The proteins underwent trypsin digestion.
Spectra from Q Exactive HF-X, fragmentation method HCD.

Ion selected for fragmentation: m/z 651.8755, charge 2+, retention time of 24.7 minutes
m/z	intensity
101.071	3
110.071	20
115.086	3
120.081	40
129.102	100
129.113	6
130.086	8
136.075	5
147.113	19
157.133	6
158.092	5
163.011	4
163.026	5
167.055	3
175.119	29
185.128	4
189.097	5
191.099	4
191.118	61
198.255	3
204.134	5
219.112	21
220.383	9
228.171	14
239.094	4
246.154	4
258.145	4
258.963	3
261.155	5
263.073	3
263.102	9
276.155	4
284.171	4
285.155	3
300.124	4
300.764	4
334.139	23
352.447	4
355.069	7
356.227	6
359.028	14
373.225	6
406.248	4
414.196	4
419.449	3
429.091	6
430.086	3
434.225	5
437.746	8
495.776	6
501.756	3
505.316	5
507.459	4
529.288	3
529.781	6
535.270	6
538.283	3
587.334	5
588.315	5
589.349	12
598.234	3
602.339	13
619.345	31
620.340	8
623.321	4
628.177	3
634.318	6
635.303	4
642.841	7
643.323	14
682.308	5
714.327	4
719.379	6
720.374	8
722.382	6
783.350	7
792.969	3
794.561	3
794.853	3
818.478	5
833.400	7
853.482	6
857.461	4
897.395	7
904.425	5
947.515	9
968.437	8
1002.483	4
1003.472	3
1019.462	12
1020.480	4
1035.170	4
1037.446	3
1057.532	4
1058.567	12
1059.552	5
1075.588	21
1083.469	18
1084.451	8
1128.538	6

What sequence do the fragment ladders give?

A neutral mass of 1301.736 Da follows from the precursor at m/z 651.8755 with charge 2+.

Take water plus a proton (19.018) as the start and read the y series from the C-terminus:
y1 147.113: +128.095 = K
y3 406.248: +259.135 = possibly K + M (order not shown)
y4 505.316: +99.068 = V
y5 620.340: +115.024 = D
y7 818.478: +198.138 = a gap consistent with V + V
y8 947.515: +129.037 = E
y9 1075.588: +128.073 = Q
Going from the last y ion to the whole peptide (MH+): 227.16 = possibly A + R, or K + V (order not shown)

Here is the b series, read from the N-terminus and starting from a proton (1.007):
b2 228.171: +227.164 = possibly K + V (order not shown)
b3 356.227: +128.056 = Q

That gives <gap 227.164>QE<gap 198.138>DV<gap 259.135>K; these steps do not settle the rest.

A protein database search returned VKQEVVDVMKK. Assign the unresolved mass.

Gap 227.164 -> VK (227.163)
Gap 198.138 -> VV (198.137)
Gap 259.135 -> MK (259.135)
Total: 1301.738 Da calculated, 1301.736 Da from the precursor.

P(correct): 99%
Identified fragments: 147.11 = y1 | 406.25 = y3 | 505.32 = y4 | 620.34 = y5 | 818.48 = y7 | 947.52 = y8 | 1075.59 = y9 | 602.34 = y10^2 | 228.17 = b2 | 356.23 = b3 | 129.10 = y1-H2O | 130.09 = y1-NH3 | 1058.57 = y9-NH3 | 529.29 = y9-H2O^2 | 529.78 = y9-NH3^2 | 101.07 = immonium Q